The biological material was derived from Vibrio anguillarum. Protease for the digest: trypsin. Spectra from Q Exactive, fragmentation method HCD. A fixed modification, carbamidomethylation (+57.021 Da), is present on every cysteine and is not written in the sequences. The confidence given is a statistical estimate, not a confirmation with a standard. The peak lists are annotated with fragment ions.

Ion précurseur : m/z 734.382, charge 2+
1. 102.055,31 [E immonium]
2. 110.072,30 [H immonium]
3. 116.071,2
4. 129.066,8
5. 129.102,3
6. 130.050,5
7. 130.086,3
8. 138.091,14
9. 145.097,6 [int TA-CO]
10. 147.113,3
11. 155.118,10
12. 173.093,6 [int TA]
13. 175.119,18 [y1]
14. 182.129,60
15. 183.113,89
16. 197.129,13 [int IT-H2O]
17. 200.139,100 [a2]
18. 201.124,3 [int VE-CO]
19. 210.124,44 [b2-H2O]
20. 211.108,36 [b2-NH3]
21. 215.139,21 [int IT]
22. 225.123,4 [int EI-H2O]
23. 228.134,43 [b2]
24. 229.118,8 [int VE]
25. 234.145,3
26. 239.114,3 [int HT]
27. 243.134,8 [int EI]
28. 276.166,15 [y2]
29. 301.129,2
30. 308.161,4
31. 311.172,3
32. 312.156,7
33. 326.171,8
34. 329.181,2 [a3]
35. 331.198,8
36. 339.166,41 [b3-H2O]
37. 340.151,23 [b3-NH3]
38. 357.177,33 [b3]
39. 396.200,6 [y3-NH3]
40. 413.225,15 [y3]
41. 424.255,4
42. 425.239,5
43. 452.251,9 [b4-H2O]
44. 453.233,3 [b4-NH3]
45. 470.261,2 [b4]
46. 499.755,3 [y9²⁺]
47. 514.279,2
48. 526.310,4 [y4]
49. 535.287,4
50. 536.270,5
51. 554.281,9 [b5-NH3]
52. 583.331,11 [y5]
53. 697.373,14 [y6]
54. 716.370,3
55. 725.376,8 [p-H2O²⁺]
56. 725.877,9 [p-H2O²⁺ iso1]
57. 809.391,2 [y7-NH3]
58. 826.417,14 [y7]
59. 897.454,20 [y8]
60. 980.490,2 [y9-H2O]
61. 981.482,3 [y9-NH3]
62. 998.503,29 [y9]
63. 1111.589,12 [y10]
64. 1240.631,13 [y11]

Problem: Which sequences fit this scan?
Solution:
1. QVEITAENGLHTR (prob. 0.99)

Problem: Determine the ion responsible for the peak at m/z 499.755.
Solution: The ion y9²⁺ gives the peak at m/z 499.755; it corresponds to the last 9 residues (TAENGLHTR), charge 2+.